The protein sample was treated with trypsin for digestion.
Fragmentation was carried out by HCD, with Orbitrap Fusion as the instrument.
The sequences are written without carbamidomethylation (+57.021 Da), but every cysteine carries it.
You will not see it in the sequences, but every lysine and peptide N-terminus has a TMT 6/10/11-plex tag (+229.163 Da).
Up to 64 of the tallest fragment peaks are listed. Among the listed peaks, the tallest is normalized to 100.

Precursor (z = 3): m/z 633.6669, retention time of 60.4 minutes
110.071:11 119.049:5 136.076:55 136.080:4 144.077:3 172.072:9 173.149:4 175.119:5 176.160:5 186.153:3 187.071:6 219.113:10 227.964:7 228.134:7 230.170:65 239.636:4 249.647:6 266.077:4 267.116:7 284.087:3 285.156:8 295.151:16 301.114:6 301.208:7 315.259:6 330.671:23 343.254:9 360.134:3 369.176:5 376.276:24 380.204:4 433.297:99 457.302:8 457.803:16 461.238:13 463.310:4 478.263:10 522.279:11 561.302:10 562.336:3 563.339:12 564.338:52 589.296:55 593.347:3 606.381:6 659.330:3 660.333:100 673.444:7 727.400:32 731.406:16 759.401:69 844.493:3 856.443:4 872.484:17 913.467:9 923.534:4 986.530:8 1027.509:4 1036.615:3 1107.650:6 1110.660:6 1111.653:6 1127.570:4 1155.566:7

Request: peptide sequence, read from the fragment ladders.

Precursor m/z 633.6669 at 3+ works out to 1897.979 Da neutral mass.

y series, reading in from the C-terminus, initial value water plus a proton (19.018):
y1 376.276: +357.258 = K(+229.16)
y2 433.297: +57.021 = G
y3 564.338: +131.041 = M
y4 727.400: +163.062 = Y
y5 856.443: +129.043 = E
y6 913.467: +57.024 = G
y7 1027.509: +114.042 = N
Gap between the last y ion and the whole peptide (MH+): 871.48 = a gap, left open

b series, read from the N-terminus, starting from a proton (1.007):
b1 301.208: +300.201 = A with the terminal +229.16
b2 461.238: +160.030 = C(+57.02)
b3 589.296: +128.058 = Q
b4 660.333: +71.037 = A
b5 759.401: +99.068 = V
b6 872.484: +113.083 = L/I
b7 986.530: +114.046 = N

This spectrum was matched to ACQAVLNGEYMGK, which has a computed mass of 1897.980 Da. Note that the steps do not separate L from I.

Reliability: 0.99
Fragment matches:
y1 376.276
y2 433.297
y3 564.338
y4 727.400
y5 856.443
y6 913.467
y7 1027.509
b1 301.208
b2 461.238
b3 589.296
b4 660.333
b5 759.401
b6 872.484
b7 986.530
b9-NH3 1155.566
a3 561.302
a5 731.406
a6 844.493
int(NG-CO) 144.077
int(NG) 172.072
int(GE) 187.071
int(LN) 228.134
int(LNG) 285.156
int(NGE) 301.114
int(CQA) 360.134
immonium Y 136.076
cleaved tag 230.170